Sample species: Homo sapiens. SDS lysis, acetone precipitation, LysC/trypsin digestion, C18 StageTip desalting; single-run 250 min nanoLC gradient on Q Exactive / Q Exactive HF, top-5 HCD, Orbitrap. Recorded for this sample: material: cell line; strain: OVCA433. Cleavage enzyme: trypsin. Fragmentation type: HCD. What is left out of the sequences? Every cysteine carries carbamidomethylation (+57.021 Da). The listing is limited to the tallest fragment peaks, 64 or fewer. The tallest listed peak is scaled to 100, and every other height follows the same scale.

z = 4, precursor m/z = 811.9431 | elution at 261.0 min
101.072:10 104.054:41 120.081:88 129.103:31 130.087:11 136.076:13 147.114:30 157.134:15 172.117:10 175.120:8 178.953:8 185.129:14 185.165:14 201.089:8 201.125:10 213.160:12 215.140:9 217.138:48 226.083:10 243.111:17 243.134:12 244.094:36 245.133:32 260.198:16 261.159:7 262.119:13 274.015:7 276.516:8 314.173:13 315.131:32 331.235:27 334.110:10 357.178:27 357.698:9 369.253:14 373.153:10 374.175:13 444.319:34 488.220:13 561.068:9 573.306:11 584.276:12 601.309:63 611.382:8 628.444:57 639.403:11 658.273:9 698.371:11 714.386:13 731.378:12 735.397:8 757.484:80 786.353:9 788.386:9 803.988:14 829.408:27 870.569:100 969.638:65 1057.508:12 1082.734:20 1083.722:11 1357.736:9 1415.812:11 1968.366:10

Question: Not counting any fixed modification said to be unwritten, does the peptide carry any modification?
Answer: None to report.

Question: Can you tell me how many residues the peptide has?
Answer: Residues: 30.

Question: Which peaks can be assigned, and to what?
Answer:
147.114: y1
260.198: y2
331.235: y3
444.319: y4
628.444: y6
757.484: y7
870.569: y8
969.638: y9
1082.734: y10
1415.812: y13
245.133: b2
374.175: b3
488.220: b4
601.309: b5
714.386: b6
829.408: b7
129.103: y1-H2O
130.087: y1-NH3
584.276: b5-NH3
217.138: a2
573.306: a5
157.134: int AI-CO
185.129: int AI
185.165: int LV-CO
201.089: int EA
201.125: int IS
213.160: int LV
215.140: int LE-CO
226.083: int EN-H2O
243.111: int NQ
243.134: int LE
244.094: int EN
261.159: int LF
262.119: int FN
314.173: int IEA
315.131: int AAGD
334.110: int SDM
357.178: int LEN
369.253: int AILA
101.072: Q immonium
104.054: M immonium
120.081: F immonium

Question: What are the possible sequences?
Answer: MLENIIDLFNQAAGDAISDMLVIEAILALK [99%]

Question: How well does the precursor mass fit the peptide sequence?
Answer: The deviation from the calculated m/z of 811.9356 is +9.2 ppm.

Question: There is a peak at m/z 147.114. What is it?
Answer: m/z 147.114 represents y1, namely the last residue (K), charge 1+.

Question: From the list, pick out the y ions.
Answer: y1, y2, y3, y4, y6, y7, y8, y9, y10 and y13.